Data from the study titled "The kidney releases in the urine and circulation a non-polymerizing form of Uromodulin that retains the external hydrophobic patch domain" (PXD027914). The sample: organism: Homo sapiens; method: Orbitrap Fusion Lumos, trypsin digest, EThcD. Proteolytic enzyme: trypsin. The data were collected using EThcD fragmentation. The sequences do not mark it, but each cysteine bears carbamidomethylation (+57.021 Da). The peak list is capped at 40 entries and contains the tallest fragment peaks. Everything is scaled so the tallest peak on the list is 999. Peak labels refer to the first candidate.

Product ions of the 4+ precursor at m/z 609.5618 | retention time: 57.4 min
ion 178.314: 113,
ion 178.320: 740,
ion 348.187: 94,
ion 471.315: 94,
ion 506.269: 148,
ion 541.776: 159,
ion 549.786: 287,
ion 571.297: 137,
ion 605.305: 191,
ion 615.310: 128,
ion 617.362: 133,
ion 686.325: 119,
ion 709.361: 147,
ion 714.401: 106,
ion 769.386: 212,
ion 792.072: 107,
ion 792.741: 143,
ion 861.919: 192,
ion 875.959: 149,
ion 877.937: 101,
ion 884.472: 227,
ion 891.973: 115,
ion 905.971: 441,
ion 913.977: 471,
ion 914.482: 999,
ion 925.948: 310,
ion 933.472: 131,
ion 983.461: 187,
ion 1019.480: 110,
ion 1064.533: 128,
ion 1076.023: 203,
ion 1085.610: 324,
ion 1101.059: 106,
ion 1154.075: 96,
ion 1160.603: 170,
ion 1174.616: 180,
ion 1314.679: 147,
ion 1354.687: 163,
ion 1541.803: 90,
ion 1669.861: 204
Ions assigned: c_17++ at 925.948, y_10++ at 549.786, c_21+++ at 769.386, c_16++ at 861.919, p-NH3++++ at 605.305, c_18++ at 983.461, c_12 at 1354.687, z_10++ at 541.776, z_16++ at 875.959, y_9++ at 506.269, y_13++ at 709.361, c_5 at 571.297, z_17++ at 933.472, z_11++ at 615.310, c_6 at 686.325, z_6 at 714.401, y_20++ at 1101.059, z_4 at 471.315
Proposed peptides: {"HPYVGDLVHTAFSGSHQDAIRK": "very high, 99%"}
PTMs: none
Elemental formula: C108H163N33O32
Precursor mass error: +1.6 ppm
Explained intensity: 36%
Bonds covered: 11 of 21
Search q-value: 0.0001
Observed mass: 2434.218 Da
Residues the ladder does not order: H1-P2, Y3-G5, L7-H9, T10-A11, G14-H16, A19-R21